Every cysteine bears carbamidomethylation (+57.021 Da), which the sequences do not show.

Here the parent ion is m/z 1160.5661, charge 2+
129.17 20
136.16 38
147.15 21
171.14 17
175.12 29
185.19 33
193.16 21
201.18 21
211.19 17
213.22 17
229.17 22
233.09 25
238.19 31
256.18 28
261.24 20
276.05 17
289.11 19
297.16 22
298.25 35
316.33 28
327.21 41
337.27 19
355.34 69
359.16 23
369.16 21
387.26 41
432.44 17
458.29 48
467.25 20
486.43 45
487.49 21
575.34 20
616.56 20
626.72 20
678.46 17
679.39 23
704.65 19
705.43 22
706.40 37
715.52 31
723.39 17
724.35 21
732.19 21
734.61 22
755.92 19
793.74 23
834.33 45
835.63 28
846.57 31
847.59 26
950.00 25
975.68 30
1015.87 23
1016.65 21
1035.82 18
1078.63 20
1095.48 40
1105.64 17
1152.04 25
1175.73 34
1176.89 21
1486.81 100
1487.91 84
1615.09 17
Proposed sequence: MPSAVGYQPTLAEEMGLLQER
Confidence: 99%
PTMs: none; Formula: C100H162N26O33S2; Calculated monoisotopic mass: 2319.1239 Da; Precursor mass error: -2.7 ppm; Backbone bonds with an ion: 13 of 20; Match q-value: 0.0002; Protein: ATP synthase subunit beta (atpD, P57124); Observed mass: 2319.118 Da
Fragment annotation: immonium Y at 136.16, y1 at 175.12, a2 at 201.18, b2-H2O at 211.19, b2 at 229.17, b3-H2O at 298.25, b3 at 316.33, a4 at 359.16, b4-H2O at 369.16, b4 at 387.26, y3 at 432.44, a5 at 458.29, b5 at 486.43, a7 at 678.46, b7 at 706.40, y6 at 715.52, b8 at 834.33, y7 at 846.57, y8 at 975.68, y20++ at 1095.48, y10 at 1175.73, y10 iso1 at 1176.89, y13 at 1486.81, y13 iso1 at 1487.91, y14 at 1615.09

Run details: Sample species: Buchnera aphidicola str. APS (Acyrthosiphon pisum). Tests a procedure to isolate flagellum basal body complexes from the membrane of the aphid endosymbiont Buchnera aphidicola. Samples were taken at five successive purification steps (lysate, pH 10, first spin, third spin, final pellet) and analysed by proteomics to follow the enrichment of flagellum-related proteins. Buchnera cells isolated from pea aphids, lysed (lysozyme, EDTA, Triton, DNase), pH 10, 5000g spins, 30,000g pellet in TET buffer; SDS-PAGE bands excised; C18 nanoLC-MS/MS on Orbitrap Fusion, HCD; SEQUEST/Proteome Discoverer. Conditions of this sample: strain: APS (symbiont of Acyrthosiphon pisum); material: Buchnera cells isolated from pea aphids; host: Acyrthosiphon pisum line LSR1, 4th instar. Proteins were cut into peptides with trypsin. Acquired on Orbitrap Fusion. Fragment m/z values are accurate only to about 0.5.